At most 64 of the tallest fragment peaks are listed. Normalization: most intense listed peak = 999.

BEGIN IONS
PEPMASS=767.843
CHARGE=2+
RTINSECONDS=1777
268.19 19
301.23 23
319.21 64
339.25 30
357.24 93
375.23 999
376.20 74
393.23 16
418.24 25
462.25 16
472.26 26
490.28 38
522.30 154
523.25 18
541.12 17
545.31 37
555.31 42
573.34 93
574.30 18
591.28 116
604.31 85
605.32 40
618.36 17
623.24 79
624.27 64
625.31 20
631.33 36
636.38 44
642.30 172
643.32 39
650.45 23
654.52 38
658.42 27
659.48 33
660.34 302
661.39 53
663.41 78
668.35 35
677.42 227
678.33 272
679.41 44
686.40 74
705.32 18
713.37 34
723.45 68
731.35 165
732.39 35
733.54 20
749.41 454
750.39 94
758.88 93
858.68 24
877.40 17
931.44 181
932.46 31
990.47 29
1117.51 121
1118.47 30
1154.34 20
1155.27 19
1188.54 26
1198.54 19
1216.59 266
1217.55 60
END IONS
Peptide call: ASDRDLGTDGEVHY
Posterior probability: 0.99
Molecular formula: C63H95N19O26
Calculated mass: 1533.6696 Da
Bond coverage: 7 of 13
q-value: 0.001
Precursor neutral mass: 1533.671 Da
Interpreted peaks:
y2+ 319.21
y3+ 418.24
y5+ 604.31
y9+ 990.47
y11++ 631.33
b5+ 545.31
b6+ 658.42
b9+ 931.44
b11+ 1117.51
b12+ 1216.59
b13++ 677.42
y2-H2O+ 301.23
b12-H2O+ 1198.54
a12+ 1188.54
p-H2O++ 758.88
y5+ M+1 605.32
b9+ M+1 932.46
b11+ M+1 1118.47
b12+ M+1 1217.55

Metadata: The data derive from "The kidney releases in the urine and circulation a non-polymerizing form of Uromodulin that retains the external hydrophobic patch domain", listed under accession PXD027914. The sample is from Homo sapiens. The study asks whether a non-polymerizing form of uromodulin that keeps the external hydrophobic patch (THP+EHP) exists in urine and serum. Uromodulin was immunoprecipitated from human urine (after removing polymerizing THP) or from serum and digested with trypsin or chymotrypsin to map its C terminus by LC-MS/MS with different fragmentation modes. Recorded for this sample: method: Orbitrap Fusion Lumos, chymotrypsin digest, CID. The protease here was chymotrypsin. Fragmentation used: CID. Fragment masses are of low resolution, good to about 0.5 m/z.